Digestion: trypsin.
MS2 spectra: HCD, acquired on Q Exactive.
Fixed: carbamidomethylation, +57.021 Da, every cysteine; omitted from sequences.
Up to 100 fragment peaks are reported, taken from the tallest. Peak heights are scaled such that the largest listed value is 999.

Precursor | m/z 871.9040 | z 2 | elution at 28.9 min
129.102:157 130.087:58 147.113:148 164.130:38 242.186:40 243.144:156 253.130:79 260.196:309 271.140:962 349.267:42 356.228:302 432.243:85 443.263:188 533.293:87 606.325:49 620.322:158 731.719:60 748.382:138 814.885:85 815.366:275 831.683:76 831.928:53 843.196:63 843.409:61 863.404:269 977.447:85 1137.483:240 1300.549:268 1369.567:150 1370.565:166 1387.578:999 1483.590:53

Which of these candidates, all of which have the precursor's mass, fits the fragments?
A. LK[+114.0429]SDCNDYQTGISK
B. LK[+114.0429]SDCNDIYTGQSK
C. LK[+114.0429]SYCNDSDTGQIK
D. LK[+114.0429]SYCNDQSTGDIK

D
Totals of matched b and y ions: 6 for A, 6 for B, 13 for C and 16 for D.

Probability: 99%
Peaks accounted for: y(1)-18 129.10; y(1)-17 130.09; y(1) 147.11; y(2)-18 242.19; y(2) 260.20; b(2) 356.23; y(4) 432.24; b(3) 443.26; y(5) 533.29; b(4) 606.33; y(6) 620.32; y(7) 748.38; y(13)^2 815.37; y(8) 863.40; y(9) 977.45; y(10) 1137.48; y(11) 1300.55; y(12)-18 1369.57; y(12)-17 1370.57; y(12) 1387.58; b(12) 1483.59